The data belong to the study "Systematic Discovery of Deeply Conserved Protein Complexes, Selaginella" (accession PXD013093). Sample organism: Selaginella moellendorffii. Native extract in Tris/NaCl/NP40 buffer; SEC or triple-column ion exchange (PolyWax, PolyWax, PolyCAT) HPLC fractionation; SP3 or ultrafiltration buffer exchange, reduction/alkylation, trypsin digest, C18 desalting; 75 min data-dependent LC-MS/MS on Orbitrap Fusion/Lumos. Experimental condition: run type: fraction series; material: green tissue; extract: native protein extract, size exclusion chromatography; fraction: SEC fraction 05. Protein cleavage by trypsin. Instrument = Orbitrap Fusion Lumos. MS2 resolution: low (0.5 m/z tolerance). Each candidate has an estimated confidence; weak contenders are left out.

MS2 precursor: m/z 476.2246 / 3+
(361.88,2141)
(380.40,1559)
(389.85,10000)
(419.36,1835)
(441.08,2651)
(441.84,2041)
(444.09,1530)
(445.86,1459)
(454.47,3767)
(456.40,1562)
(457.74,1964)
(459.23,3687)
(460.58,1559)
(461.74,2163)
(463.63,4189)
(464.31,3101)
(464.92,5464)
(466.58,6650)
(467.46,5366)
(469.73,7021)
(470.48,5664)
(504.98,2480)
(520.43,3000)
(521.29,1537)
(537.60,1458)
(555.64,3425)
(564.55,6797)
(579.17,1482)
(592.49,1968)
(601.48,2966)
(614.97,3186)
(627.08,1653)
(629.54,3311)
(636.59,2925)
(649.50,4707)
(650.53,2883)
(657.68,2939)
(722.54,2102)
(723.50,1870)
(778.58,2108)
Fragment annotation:
419.36	y3 +EDR
520.43	y4 +T
649.50	y5 +E
579.17	y9²⁺
537.60	b5
778.58	b7 +IQ
454.47	b8²⁺ +E
504.98	b9²⁺ +T
627.08	b11²⁺ or y10-H2O²⁺
Proposed peptide: GVNHEIQETEDR
Confidence: 95%
Modifications: none | Precursor mass error: +2.5 ppm | Backbone bonds with an ion: 5 of 11 | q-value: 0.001 | Precursor neutral mass: 1425.652 Da | Stretches of unproven order: G1-N3, H4-E5, I6-Q7, E10-R12